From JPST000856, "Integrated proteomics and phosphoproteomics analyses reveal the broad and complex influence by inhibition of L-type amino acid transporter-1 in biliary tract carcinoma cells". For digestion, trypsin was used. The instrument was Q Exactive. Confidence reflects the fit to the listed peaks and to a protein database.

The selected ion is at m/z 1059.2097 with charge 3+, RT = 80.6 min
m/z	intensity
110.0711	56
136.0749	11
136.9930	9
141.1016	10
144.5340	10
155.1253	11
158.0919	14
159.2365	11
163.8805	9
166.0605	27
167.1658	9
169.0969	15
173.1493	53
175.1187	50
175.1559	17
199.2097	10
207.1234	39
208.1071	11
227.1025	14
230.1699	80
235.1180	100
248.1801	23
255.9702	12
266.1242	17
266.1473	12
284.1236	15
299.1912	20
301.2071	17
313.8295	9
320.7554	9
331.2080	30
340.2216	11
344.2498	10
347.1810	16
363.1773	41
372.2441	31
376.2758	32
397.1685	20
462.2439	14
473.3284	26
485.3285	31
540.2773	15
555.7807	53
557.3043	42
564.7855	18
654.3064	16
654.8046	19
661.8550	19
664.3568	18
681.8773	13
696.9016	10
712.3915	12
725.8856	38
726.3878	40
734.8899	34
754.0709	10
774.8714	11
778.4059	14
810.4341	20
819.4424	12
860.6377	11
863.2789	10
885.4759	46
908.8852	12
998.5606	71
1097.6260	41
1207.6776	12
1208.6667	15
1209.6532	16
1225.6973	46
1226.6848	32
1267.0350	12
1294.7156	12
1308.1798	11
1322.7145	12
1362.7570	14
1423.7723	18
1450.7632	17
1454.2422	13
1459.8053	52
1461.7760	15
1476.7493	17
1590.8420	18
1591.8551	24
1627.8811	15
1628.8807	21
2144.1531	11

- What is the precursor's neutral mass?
  Applying (m/z − 1.00728) × 3 yields 3174.607 Da.

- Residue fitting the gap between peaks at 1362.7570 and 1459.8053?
  The gap equals 97.0483 and corresponds to proline (P), which has a residue mass of 97.0528.

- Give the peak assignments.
  - 175.1187: y(1)
- 331.2080: y(3)
- 557.3043: y(5)
- 885.4759: y(8)
- 998.5606: y(9)
- 1097.6260: y(10)
- 1225.6973: y(11)
- 1362.7570: y(12)
- 681.8773: y(12)^2
- 1459.8053: y(13)
- 1627.8811: y(15)
- 397.1685: b(1)
- 654.3064: b(8)^2
- 774.8714: b(10)^2
- 158.0919: y(1)-17
- 540.2773: y(5)-17
- 1207.6776: y(11)-18
- 1208.6667: y(11)-17
- 555.7807: b(7)-98^2
- 1322.7145: b(9)-98
- 661.8550: b(9)-98^2
- 1450.7632: b(10)-98
- 725.8856: b(10)-98^2
- 266.1473: int PAP
- 284.1236: int PEG
- 363.1773: int PHQ
- 462.2439: int PHQV
- 110.0711: imm(H)
- 230.1699: tag ion
- 654.8046: b(8)^2+i
- 726.3878: b(10)-98^2+i
- 1628.8807: y(15)+i

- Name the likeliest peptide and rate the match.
  [TMT6plex]-S[Phospho]PNREWEVLQPAPHQVITNLPEGVR - 99%

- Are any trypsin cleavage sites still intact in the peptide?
  missed=1; after R4.

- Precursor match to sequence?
  theoretical_mz=1059.2132; error=-3.3 ppm.

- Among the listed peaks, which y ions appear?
  y1, y3, y5, y8, y9, y10, y11, y12, y13 and y15.